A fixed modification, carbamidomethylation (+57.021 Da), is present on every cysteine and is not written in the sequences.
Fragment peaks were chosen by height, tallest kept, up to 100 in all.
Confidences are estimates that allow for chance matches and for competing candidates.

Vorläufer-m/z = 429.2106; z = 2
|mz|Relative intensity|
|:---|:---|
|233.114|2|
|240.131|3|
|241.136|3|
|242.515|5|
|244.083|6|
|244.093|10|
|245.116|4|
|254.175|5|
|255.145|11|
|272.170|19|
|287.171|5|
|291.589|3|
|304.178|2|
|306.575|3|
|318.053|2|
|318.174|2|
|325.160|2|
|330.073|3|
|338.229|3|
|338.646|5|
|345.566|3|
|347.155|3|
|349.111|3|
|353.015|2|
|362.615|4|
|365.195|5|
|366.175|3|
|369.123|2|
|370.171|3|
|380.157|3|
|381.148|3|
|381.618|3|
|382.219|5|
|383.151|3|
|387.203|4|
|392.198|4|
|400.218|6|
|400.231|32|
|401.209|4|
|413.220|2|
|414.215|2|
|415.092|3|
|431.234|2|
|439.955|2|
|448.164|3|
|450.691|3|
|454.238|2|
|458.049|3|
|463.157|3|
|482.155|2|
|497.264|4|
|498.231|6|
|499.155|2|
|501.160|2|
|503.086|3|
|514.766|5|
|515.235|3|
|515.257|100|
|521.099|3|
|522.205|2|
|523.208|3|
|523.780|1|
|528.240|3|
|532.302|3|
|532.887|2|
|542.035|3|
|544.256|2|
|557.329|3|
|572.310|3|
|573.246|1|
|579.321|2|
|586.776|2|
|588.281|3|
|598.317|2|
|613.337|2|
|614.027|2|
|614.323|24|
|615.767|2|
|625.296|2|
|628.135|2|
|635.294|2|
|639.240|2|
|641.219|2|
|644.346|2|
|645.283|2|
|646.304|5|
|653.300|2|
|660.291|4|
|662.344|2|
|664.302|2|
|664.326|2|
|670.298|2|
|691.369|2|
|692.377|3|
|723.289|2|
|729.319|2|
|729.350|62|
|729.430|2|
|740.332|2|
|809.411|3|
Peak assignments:
272.170  y2
400.231  y3
515.257  y4
614.323  y5
729.350  y6
244.093  b3
255.145  y2-NH3
382.219  y3-H2O
498.231  y4-NH3
First choice: GADVDQPR 0.99
Modified residues: none; Calculated mass: 856.4039 Da; Precursor mass error: +3.2 ppm; Neutral mass: 856.407 Da; Order not shown by the fragments: G1-A2, P7-R8

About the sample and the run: This sample is of Caulobacter vibrioides NA1000 origin. Periplasmic/OM extraction with Zwittergent, FASP digestion with trypsin or trypsin/Glu-C, nanoElute C18 column, timsTOF Pro PASEF, Mascot search. Digest: trypsin. Spectrometer: timsTOF Pro.